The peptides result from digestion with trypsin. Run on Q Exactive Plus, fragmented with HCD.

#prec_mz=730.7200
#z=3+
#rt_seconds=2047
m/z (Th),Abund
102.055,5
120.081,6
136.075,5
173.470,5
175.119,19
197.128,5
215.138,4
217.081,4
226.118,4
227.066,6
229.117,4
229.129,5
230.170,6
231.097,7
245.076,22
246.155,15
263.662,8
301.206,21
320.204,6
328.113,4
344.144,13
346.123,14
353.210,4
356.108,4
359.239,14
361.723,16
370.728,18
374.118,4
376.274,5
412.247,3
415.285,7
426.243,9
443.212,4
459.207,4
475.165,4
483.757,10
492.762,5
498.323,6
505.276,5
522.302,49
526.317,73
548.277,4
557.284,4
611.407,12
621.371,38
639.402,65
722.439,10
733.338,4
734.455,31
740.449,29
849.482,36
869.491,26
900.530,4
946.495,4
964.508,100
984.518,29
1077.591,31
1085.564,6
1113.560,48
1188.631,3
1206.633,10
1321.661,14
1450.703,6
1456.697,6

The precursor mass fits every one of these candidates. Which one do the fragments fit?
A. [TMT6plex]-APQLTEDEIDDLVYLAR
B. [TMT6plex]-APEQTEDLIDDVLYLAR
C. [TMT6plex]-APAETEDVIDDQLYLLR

Option A. Matched b and y ions per candidate: 20 for A, 11 for B and 2 for C.

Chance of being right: 99%
Identified fragments: imm(E) at 102.055; imm(Y) at 136.075; y1 at 175.119; internal LT-H2O at 197.128; internal LT at 215.138; internal ED-CO at 217.081; internal PQ at 226.118; internal ED-H2O at 227.066; internal ID at 229.117; y2-NH3 at 229.129; tag ion at 230.170; internal TE at 231.097; internal ED at 245.076; y2 at 246.155; b1 at 301.206; internal TED-H2O at 328.113; internal IDD at 344.144; internal TED at 346.123; internal EDE-H2O at 356.108; y3 at 359.239; internal EDE at 374.118; internal DDLV at 443.212; internal LTED at 459.207; internal TEDE at 475.165; a3 at 498.323; y4-NH3 at 505.276; y4 at 522.302; b3 at 526.317; a4 at 611.407; y5 at 621.371; b4 at 639.402; b5-H2O at 722.439; y6 at 734.455; b5 at 740.449; y7 at 849.482; b6 at 869.491; y8-H2O at 946.495; y8 at 964.508; b7 at 984.518; y9 at 1077.591; a8 at 1085.564; b8 at 1113.560; y10-H2O at 1188.631; y10 at 1206.633; y11 at 1321.661; y12 at 1450.703; b11 at 1456.697